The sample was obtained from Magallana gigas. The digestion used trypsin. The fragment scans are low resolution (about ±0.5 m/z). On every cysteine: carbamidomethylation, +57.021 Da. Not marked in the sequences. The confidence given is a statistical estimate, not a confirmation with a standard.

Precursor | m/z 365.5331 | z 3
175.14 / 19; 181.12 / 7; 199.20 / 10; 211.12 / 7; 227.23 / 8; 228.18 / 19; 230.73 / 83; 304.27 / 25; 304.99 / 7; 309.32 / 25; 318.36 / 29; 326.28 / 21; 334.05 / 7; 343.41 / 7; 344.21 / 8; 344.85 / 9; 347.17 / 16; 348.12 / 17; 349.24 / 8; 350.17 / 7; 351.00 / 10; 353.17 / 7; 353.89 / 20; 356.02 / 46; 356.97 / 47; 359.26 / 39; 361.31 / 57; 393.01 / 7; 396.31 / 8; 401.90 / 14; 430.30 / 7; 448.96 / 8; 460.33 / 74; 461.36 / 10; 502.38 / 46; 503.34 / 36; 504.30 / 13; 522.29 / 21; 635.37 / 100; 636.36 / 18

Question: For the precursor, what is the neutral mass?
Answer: 1093.577 Da, where the mass equals 3 times (m/z − 1.00728).

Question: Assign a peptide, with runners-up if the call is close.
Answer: KYETLVGER
Posterior probability: 99%

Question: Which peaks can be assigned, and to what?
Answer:
ion	m/z
y1	175.14
y3^2+	181.12
b3^2+	211.12
y4^2+	230.73
y2	304.27
b5-H2O^2+	309.32
b5^2+	318.36
y3-NH3	344.21
y3	361.31
b7^2+	396.31
y4	460.33
y4 13C	461.36
b4	522.29
b5	635.37
b5 13C	636.36

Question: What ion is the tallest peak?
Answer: The identity of the m/z 635.37 peak is b5: the first 5 residues (KYETL), charge 1+.